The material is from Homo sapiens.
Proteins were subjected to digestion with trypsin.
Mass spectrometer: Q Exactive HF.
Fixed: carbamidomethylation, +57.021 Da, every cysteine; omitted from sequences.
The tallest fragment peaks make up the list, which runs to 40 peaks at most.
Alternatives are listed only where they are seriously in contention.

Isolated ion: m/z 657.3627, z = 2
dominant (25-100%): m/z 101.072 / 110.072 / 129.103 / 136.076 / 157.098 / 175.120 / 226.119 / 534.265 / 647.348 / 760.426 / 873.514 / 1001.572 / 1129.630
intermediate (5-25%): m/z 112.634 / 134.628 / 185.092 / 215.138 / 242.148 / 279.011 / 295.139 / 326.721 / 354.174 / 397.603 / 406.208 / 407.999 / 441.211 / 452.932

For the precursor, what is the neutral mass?
Neutral mass: 1312.711 Da; formula: (m/z − 1.00728) × 2.

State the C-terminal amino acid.
Arginine [R].

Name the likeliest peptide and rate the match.
1) SPQQLLLQGSSR [99%]

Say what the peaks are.
* 175.12 = y1
* 406.21 = y4
* 534.27 = y5
* 647.35 = y6
* 760.43 = y7
* 873.51 = y8
* 1001.57 = y9
* 1129.63 = y10
* 185.09 = b2
* 441.21 = b4
* 295.14 = b3-18
* 157.10 = a2
* 226.12 = int PQ
* 242.15 = int QL
* 101.07 = imm. Q

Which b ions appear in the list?
b2 and b4.